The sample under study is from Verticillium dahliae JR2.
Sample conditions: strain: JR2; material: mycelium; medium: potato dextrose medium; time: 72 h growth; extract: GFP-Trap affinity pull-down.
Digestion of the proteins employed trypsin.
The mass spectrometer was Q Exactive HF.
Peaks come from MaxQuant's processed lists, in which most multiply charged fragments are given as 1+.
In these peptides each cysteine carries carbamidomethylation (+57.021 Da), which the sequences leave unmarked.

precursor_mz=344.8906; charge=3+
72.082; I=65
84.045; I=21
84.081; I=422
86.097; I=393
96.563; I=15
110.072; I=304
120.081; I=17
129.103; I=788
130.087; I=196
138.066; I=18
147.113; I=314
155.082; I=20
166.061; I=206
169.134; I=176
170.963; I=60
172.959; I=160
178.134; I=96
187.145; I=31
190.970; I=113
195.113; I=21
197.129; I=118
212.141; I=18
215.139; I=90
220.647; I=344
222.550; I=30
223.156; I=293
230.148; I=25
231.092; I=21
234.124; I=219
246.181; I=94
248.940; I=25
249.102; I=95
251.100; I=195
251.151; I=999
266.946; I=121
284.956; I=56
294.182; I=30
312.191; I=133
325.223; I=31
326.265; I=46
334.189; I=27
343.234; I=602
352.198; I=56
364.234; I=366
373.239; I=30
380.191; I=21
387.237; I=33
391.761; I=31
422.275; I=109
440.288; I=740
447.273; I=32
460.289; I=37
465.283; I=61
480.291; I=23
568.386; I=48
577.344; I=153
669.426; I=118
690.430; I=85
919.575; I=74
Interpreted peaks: 147.113 [y1 +K]; 246.181 [y2 +V]; 343.234 [y3 +P]; 440.288 [y4 +P]; 220.647 [y4(2+)]; 568.386 [y5 +K]; 669.426 [y6 +T]; 391.761 [y7(2+) +L]; 919.575 [y8 +H]; 460.289 [y8(2+)]; 251.151 [b2 +LH]; 364.234 [b3 +L]; 465.283 [b4 +T]; 690.430 [b6 +KP]; 129.103 [y1-18]; 130.087 [y1-17]; 325.223 [y3-18]; 422.275 [y4-18]; 447.273 [b4-18]; 223.156 [a2]; 169.134 [PV-28 internal]; 187.145 [LT-28 internal]; 195.113 [PP internal]; 197.129 [PV internal]; 212.141 [TK-18 internal]; 215.139 [LT internal]; 230.148 [TK internal]; 294.182 [PPV internal]; 334.189 [HLT-18 internal]; 352.198 [HLT internal]; 480.291 [HLTK internal]; 72.082 [imm(V)]; 84.081 [imm(K-17)]; 86.097 [imm(L/I)]; 110.072 [imm(H)]
Putative peptide: LHLTKPPVK - 0.99
Modifications: none; Chemical formula: C49H85N13O11; Calculated mass: 1031.6492 Da; Precursor error: +0.8 ppm; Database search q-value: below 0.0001; Organism: Verticillium dahliae; Stretches of unproven order: none